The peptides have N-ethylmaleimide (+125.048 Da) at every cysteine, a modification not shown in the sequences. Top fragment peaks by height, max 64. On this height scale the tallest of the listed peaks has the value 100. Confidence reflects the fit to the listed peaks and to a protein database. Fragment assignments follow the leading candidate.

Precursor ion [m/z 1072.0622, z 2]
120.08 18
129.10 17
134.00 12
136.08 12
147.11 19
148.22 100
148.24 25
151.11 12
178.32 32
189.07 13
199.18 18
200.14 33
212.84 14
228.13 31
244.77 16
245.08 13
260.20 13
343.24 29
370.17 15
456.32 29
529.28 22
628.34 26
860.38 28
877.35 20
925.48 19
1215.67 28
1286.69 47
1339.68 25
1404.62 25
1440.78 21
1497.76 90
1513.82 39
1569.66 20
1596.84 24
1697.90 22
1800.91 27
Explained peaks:
| m/z | ion |
|---|---|
| 120.08 | F immonium |
| 129.10 | y1-H2O |
| 147.11 | y1 |
| 200.14 | a2 |
| 228.13 | b2 |
| 343.24 | y3 |
| 529.28 | b5-H2O |
| 628.34 | b6-H2O |
| 1339.68 | y12 |
| 1497.76 | y14 |
| 1596.84 | y15 |
| 1697.90 | y16 |
| 1800.91 | b17 |
Ranked matches:
1) NIFATVGTADFLQEHGVPVK, probability 90%
Mods: none | Monoisotopic mass: 2142.1110 Da | Share of listed intensity explained: 40% | Cleavages seen: 7 of 19 | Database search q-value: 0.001 | Specificity: one end was not made by the enzyme | Order not shown by the fragments: N1-I2, F3-A4, G7-T8, A9-V17, P18-V19

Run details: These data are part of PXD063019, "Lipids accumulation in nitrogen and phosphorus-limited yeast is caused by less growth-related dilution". Organisms in this study: Yarrowia lipolytica and Rhodotorula toruloides. Recorded for this sample: strain: IFO0880; material: cells; method: label-free data-dependent acquisition, Orbitrap Fusion Lumos. Peptides were produced with trypsin as the protease. Ion dissociation was performed by HCD.